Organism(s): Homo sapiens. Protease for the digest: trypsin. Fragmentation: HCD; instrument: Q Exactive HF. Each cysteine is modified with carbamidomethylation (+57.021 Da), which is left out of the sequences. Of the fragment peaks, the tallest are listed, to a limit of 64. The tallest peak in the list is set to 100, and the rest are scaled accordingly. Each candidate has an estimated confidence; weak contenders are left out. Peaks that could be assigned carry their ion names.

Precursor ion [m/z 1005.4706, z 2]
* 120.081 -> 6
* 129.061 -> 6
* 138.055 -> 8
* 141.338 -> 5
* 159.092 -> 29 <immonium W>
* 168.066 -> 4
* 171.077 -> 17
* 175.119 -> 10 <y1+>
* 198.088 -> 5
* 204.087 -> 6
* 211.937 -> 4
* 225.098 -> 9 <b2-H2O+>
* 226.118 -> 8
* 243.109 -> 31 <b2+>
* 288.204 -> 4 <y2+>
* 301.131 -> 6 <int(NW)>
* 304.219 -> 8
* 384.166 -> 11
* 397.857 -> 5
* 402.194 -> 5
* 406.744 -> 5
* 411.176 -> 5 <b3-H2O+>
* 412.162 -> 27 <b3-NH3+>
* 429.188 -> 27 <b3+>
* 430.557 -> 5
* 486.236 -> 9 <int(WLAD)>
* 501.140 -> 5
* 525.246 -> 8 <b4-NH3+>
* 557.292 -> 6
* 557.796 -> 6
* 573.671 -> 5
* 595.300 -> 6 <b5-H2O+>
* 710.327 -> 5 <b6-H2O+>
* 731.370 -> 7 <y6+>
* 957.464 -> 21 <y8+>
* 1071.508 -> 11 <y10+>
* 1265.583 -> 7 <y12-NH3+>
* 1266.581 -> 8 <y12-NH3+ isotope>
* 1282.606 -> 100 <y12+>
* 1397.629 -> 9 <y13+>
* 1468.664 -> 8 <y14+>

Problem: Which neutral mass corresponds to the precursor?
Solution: By the relation M = (m/z − 1.00728) × 2, M is 2008.927 Da.

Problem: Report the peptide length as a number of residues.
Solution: 18 amino acid residues.

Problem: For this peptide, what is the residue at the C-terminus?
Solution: R = arginine.

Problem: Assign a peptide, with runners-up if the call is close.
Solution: QNWLADPNGGPEGEEQIR, 99%

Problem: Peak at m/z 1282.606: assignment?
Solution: The ion y12+ gives the peak at m/z 1282.606; it corresponds to the last 12 residues (PNGGPEGEEQIR), charge 1+.